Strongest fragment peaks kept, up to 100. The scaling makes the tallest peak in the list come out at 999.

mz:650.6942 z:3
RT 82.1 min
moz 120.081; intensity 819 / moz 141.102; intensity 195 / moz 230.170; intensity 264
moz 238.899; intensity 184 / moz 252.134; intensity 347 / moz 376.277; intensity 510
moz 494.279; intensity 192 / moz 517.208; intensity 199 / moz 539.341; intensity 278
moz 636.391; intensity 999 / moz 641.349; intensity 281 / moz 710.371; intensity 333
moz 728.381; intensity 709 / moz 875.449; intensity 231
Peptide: [TMT6plex]-TYFSFPATVAPYK[TMT6plex], near certain
PTMs: a TMT 6/10/11-plex tag on the N-terminus and a TMT 6/10/11-plex tag on K13; Monoisotopic mass: 1949.0704 Da; Share of listed intensity explained: 83%; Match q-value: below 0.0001; Organism: Danio rerio; Neutral mass: 1949.061 Da
Fragment assignments: y1 at 376.277, y2 at 539.341, y3 at 636.391, b2 at 494.279, b3 at 641.349, b4 at 728.381, b5 at 875.449, b4-18 at 710.371, Imm-F at 120.081, whole tag at 230.170

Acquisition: Sample organism: Danio rerio. Sample conditions: material: testis; time: 21 days exposure. Cleaved with trypsin. Analysis was carried out on Q Exactive.